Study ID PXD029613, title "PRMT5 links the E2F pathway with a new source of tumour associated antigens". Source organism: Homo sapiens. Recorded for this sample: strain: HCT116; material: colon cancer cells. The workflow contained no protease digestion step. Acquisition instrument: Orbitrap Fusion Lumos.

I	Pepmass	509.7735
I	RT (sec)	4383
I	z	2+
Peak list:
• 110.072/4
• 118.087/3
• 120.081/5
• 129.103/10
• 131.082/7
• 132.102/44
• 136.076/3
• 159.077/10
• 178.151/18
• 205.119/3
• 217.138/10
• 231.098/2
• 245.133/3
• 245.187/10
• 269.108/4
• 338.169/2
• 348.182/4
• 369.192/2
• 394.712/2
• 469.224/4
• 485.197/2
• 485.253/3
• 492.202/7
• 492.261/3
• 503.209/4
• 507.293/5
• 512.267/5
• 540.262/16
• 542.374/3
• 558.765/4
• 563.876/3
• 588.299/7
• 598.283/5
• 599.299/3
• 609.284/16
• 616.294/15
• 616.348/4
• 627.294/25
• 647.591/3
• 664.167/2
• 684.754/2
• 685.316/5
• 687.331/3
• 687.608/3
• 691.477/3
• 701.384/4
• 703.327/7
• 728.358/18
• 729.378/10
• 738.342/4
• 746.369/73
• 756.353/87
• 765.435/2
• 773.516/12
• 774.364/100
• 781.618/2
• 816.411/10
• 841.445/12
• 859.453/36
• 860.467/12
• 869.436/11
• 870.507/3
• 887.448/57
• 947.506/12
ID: ASLMHSFIL
Confidence: 99%
Precursor mass error: +0.7 ppm | Explained intensity: 74% | Backbone bonds with an ion: 7 of 8 | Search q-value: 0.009
Fragment matches: 132.10 = y1, 245.19 = y2, 616.35 = y5, 860.47 = y7, 947.51 = y8, 159.08 = b2, 540.26 = b5, 627.29 = b6, 774.36 = b7, 887.45 = b8, 729.38 = y6-18, 609.28 = b6-18, 756.35 = b7-18, 869.44 = b8-18, 131.08 = a2, 512.27 = a5, 599.30 = a6, 746.37 = a7, 859.45 = a8, 217.14 = internal-LM-28, 245.13 = internal-LM, 269.11 = internal-MH, 469.22 = internal-SLMH, 485.25 = internal-HSFI, 503.21 = internal-MHSF, 110.07 = immonium H, 120.08 = immonium F